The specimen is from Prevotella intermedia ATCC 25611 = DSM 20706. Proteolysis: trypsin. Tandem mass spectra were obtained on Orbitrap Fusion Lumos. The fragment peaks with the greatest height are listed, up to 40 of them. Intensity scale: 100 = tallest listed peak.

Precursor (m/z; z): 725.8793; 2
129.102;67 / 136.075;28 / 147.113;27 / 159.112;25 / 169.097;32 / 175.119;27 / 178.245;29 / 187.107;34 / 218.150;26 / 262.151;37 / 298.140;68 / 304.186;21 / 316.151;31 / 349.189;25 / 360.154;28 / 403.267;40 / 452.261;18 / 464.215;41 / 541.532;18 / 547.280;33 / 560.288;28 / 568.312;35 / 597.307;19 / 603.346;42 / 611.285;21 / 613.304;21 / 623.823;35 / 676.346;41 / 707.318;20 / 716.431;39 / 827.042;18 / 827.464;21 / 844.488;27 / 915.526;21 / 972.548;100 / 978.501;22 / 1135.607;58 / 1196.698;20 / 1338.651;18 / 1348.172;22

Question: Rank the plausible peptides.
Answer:
* VSEYGAQLAEKQK (high)

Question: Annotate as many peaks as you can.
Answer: 129.10 -> y1-H2O+; 136.08 -> imm(Y); 147.11 -> y1+; 159.11 -> a2+; 169.10 -> b2-H2O+; 187.11 -> b2+; 298.14 -> b3-H2O+; 316.15 -> b3+; 403.27 -> y3+; 568.31 -> y10++; 603.35 -> y5+; 623.82 -> y11-H2O++; 676.35 -> y12++; 716.43 -> y6+; 827.46 -> y7-NH3+; 844.49 -> y7+; 915.53 -> y8+; 972.55 -> y9+; 1135.61 -> y10+

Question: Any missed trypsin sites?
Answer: n = 1; after K11.

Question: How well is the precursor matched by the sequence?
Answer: Error -1.6 ppm vs. calculated m/z 725.8805.

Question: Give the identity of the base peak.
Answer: m/z 972.548 = y9+; the last 9 residues (GAQLAEKQK), charge 1+.